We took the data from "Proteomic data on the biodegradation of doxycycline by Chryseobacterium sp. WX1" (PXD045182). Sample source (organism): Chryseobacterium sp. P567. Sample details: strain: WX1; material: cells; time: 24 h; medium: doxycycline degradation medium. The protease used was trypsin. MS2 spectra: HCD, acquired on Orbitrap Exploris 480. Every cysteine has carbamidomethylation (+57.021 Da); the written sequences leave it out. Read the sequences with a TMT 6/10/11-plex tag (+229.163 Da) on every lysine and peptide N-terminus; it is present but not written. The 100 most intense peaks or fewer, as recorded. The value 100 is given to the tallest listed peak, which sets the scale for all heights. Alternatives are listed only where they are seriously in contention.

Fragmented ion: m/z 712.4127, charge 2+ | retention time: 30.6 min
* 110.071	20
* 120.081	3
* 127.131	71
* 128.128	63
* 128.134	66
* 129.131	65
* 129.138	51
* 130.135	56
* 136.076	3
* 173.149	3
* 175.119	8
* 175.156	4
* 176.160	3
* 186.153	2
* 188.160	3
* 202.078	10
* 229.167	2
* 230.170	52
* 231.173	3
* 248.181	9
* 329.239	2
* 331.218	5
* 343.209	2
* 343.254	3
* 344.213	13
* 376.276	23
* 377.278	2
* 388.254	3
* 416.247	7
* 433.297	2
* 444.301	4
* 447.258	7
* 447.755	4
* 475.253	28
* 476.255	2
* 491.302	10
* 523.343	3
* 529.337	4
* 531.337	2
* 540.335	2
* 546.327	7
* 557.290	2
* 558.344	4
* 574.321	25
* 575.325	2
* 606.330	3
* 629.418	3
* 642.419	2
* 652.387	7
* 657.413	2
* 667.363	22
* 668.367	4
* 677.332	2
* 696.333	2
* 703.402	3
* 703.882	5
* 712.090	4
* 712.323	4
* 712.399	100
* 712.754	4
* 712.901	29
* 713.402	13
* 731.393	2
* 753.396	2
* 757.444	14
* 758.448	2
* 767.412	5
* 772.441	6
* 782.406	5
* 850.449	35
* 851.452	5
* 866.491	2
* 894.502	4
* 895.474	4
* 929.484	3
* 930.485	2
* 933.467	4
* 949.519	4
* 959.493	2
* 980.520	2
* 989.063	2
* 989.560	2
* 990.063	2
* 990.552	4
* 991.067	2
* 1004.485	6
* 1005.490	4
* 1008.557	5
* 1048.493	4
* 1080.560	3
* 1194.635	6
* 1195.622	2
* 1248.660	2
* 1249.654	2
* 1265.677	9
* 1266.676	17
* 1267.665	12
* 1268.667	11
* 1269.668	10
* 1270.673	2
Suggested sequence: TINVN[Deamidated]EFK
Match confidence: probable
Close rivals: none found
PTMs: deamidation on N5; Elemental formula: C59[13C]8H108N12[15N]2O19; Calculated mass: 1422.8124 Da; Precursor mass error: -1.1 ppm
Ion assignments: 120.081 [imm(F)] | 127.131 [reporter ion] | 128.128 [reporter ion] | 128.134 [reporter ion] | 129.131 [reporter ion] | 129.138 [reporter ion] | 130.135 [reporter ion] | 230.170 [cleaved tag] | 231.173 [cleaved tag isotope] | 331.218 [b1] | 376.276 [y1] | 377.278 [y1 isotope] | 444.301 [b2] | 523.343 [y2] | 540.335 [b3-18] | 558.344 [b3] | 629.418 [a4] | 652.387 [y3] | 657.413 [b4] | 703.402 [parent-18^2] | 767.412 [y4] | 772.441 [b5] | 980.520 [y6]